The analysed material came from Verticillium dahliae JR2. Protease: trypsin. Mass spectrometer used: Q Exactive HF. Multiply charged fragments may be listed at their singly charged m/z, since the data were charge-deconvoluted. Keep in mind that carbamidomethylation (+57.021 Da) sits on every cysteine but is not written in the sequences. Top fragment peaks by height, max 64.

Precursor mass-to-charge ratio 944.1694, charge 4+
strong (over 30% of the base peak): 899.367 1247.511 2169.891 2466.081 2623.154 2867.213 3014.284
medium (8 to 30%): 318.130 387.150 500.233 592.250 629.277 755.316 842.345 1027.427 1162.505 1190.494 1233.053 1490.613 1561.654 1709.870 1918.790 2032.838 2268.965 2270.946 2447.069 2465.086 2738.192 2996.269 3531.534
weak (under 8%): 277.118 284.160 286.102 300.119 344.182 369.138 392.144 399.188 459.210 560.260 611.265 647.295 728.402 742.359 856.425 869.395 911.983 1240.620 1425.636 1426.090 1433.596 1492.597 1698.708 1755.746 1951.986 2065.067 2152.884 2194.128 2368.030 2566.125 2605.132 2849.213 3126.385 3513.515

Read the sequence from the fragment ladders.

Precursor neutral mass is 3772.648 Da (m/z 944.1694, charge state 4+).

Series: y; read from: C-terminus; start: water plus a proton (19.018):
y? 592.250: +573.232 = an unassigned stretch
y? 755.316: +163.066 = Y
y? 842.345: +87.029 = S
y? 899.367: +57.022 = G
y? 1027.427: +128.060 = Q
y? 1190.494: +163.067 = Y
y? 1247.511: +57.017 = G
y? 1433.596: +186.085 = W
y? 1490.613: +57.017 = G
y? 1561.654: +71.041 = A
y? 1698.708: +137.054 = H
y? 1755.746: +57.038 = G
y? 1918.790: +163.044 = Y
y? 2032.838: +114.048 = N
y? 2169.891: +137.053 = H
y? 2268.965: +99.074 = V
y? 2368.030: +99.065 = V
y? 2465.086: +97.056 = P
y? 2566.125: +101.039 = T
y? 2623.154: +57.029 = G
y? 2738.192: +115.038 = D
y? 3014.284: +276.092 = a gap, perhaps E + F, or E + M(+15.99)
y? 3531.534: +517.250 = an unassigned stretch
From: last y ion; to: whole peptide (MH+); difference: 242.12 = a gap, perhaps E + L/I, or K + N

Here is the b series, read from the N-terminus and starting from a proton (1.007):
b? 344.182: +343.175 = an unassigned stretch
b? 459.210: +115.028 = D
b? 560.260: +101.050 = T
b? 647.295: +87.035 = S

The complement of y 3531.534 lies 101.05 from b 344.182: T
The complement of y 3014.284 lies 113.08 from b 647.295: L/I

Putting the steps together: {242.12}TDTSL{276.092}DGTPVVHNYGHAGWGYQGSY{573.232}. This is not a full sequence. L is written for L/I.

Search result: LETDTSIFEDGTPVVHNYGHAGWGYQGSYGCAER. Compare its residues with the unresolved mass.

Gap 242.12 -> LE (242.127)
Gap 276.092 -> FE (276.111)
Gap 573.232 -> GC[Carbamidomethyl]AER (573.233)
Whole peptide: calculated 3772.649 Da, measured 3772.648.

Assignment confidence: 0.99
Labelled peaks: 592.25 (y5), 755.32 (y6), 842.35 (y7), 899.37 (y8), 1027.43 (y9), 1190.49 (y10), 1247.51 (y11), 1433.60 (y12), 1490.61 (y13), 1561.65 (y14), 1698.71 (y15), 1755.75 (y16), 1918.79 (y17), 2032.84 (y18), 2169.89 (y19), 2268.97 (y20), 2368.03 (y21), 2465.09 (y22), 1233.05 (y22 2+), 2566.13 (y23), 2623.15 (y24), 2738.19 (y25), 2867.21 (y26), 3014.28 (y27), 3531.53 (y32), 344.18 (b3), 459.21 (b4), 560.26 (b5), 647.30 (b6), 2152.88 (y19-NH3), 2447.07 (y22-H2O), 2605.13 (y24-H2O), 2849.21 (y26-H2O), 2996.27 (y27-H2O), 3513.52 (y32-H2O), 629.28 (b6-H2O), 742.36 (b7-H2O), 277.12 (int. FE), 300.12 (int. TDT-H2O), 318.13 (int. TDT), 392.14 (int. FED)